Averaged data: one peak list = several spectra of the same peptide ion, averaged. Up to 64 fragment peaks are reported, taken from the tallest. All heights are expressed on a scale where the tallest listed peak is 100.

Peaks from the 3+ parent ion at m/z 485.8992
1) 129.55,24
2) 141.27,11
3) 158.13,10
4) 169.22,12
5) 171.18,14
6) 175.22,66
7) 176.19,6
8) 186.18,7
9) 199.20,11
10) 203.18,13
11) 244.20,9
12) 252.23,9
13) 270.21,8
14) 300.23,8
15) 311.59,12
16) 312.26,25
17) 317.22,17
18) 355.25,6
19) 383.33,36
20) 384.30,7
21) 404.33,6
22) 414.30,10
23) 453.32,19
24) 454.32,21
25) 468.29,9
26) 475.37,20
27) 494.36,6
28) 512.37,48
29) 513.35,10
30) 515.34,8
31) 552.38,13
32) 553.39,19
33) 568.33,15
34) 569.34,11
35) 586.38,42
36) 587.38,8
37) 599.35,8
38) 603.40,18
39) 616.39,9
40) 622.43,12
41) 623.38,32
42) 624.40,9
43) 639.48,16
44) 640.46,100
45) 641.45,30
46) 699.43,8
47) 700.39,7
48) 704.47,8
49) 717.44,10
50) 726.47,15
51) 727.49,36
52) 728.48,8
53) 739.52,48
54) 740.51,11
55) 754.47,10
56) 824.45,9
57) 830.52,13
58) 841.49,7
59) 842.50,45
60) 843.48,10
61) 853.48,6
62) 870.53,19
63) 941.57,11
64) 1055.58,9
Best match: TPAMNAMVQEAHR
Estimated confidence: firm, 99%
Next best: -
Elemental formula: C59H98N20O19S2
Monoisotopic mass: 1454.6759 Da
Order not shown by the fragments: T1-P2
Annotated peaks:
1) 129.55,24 (?)
2) 141.27,11 (?)
3) 158.13,10 (?)
4) 169.22,12 (?)
5) 171.18,14 (a2)
6) 175.22,66 (y1)
7) 176.19,6 (?)
8) 186.18,7 (?)
9) 199.20,11 (b2)
10) 203.18,13 (?)
11) 244.20,9 (?)
12) 252.23,9 (b3-H2O)
13) 270.21,8 (b3)
14) 300.23,8 (?)
15) 311.59,12 (?)
16) 312.26,25 (y2)
17) 317.22,17 (?)
18) 355.25,6 (?)
19) 383.33,36 (y3)
20) 384.30,7 (y3 isotope)
21) 404.33,6 (?)
22) 414.30,10 (?)
23) 453.32,19 (?)
24) 454.32,21 (?)
25) 468.29,9 (?)
26) 475.37,20 (?)
27) 494.36,6 (y4-H2O)
28) 512.37,48 (y4)
29) 513.35,10 (y4 isotope)
30) 515.34,8 (b5)
31) 552.38,13 (?)
32) 553.39,19 (?)
33) 568.33,15 (b6-H2O)
34) 569.34,11 (?)
35) 586.38,42 (b6)
36) 587.38,8 (b6 isotope)
37) 599.35,8 (?)
38) 603.40,18 (?)
39) 616.39,9 (?)
40) 622.43,12 (y5-H2O)
41) 623.38,32 (y5-NH3)
42) 624.40,9 (y5-NH3 isotope)
43) 639.48,16 (?)
44) 640.46,100 (y5)
45) 641.45,30 (?)
46) 699.43,8 (b7-H2O)
47) 700.39,7 (?)
48) 704.47,8 (?)
49) 717.44,10 (b7)
50) 726.47,15 (?)
51) 727.49,36 (?)
52) 728.48,8 (?)
53) 739.52,48 (y6)
54) 740.51,11 (y6 isotope)
55) 754.47,10 (?)
56) 824.45,9 (?)
57) 830.52,13 (?)
58) 841.49,7 (?)
59) 842.50,45 (?)
60) 843.48,10 (?)
61) 853.48,6 (y7-NH3)
62) 870.53,19 (y7)
63) 941.57,11 (y8)
64) 1055.58,9 (y9)

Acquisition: In terms of species, the sample is from Zea mays. Fragmentation technique: HCD. Fragments were measured at unit resolution, so match them within 0.5 m/z.